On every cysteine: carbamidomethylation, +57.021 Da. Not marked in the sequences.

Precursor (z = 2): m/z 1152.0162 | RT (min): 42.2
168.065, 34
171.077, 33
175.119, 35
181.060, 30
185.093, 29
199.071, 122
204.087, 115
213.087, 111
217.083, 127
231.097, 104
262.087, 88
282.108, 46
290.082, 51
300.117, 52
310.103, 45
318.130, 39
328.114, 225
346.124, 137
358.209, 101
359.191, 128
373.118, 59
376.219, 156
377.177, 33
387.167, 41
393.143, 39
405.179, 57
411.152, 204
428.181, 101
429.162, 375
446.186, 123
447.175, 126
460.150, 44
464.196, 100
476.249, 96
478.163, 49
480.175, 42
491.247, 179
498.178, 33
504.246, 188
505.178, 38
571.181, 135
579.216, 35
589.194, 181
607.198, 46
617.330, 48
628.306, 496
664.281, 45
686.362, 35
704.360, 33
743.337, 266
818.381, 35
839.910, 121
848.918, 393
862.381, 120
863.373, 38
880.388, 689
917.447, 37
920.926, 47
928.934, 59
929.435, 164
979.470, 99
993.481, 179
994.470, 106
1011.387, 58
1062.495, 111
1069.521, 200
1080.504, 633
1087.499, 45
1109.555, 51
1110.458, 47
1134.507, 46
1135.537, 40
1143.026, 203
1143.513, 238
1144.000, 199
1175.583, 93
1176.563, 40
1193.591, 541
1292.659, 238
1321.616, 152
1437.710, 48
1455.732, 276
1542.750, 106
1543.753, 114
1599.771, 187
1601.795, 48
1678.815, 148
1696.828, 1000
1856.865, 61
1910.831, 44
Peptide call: ESETCPGSYVLSIHDHDQTK 0.99
Modified residues: only the fixed ones
Formula: C96H147N27O37S
Calculated mass: 2302.0172 Da
Precursor mass error: +0.3 ppm
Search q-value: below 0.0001
Taxon: Dreissena polymorpha
Neutral mass: 2302.018 Da
Residues the ladder does not order: Q18-K20
Matched peaks: b2-H2O at 199.071 | int ET-H2O at 213.087 | b2 at 217.083 | int ET at 231.097 | int TC at 262.087 | a3 at 318.130 | b3-H2O at 328.114 | b3 at 346.124 | y3-H2O at 358.209 | y3-NH3 at 359.191 | y3 at 376.219 | int PGSY at 405.179 | b4-H2O at 429.162 | b4 at 447.175 | int SETC at 478.163 | y4 at 491.247 | int PGSYV at 504.246 | int HDHD at 505.178 | b5-H2O at 589.194 | b5 at 607.198 | int PGSYVL at 617.330 | y5 at 628.306 | y6 at 743.337 | y15-H2O++ at 839.910 | y15++ at 848.918 | y7-H2O at 862.381 | y7-NH3 at 863.373 | y7 at 880.388 | y16++ at 928.934 | y17++ at 979.470 | y8 at 993.481 | b9 at 1011.387 | y9-H2O at 1062.495 | y9 at 1080.504 | y19++ at 1087.499 | b10 at 1110.458 | parent-H2O++ at 1143.026 | parent-NH3++ at 1143.513 | y10-H2O at 1175.583 | y10-NH3 at 1176.563 | y10 at 1193.591 | y11 at 1292.659 | y12-H2O at 1437.710 | y12 at 1455.732 | y13 at 1542.750 | y13 iso1 at 1543.753 | y14 at 1599.771 | y15-H2O at 1678.815 | y15 at 1696.828 | y16 at 1856.865

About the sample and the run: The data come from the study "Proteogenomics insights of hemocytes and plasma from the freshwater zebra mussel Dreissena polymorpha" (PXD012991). The sample was prepared from Dreissena polymorpha. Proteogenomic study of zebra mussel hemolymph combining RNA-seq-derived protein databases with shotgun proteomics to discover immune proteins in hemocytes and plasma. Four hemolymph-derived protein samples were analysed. Proteolysis was carried out with trypsin. Instrument of acquisition: Q Exactive.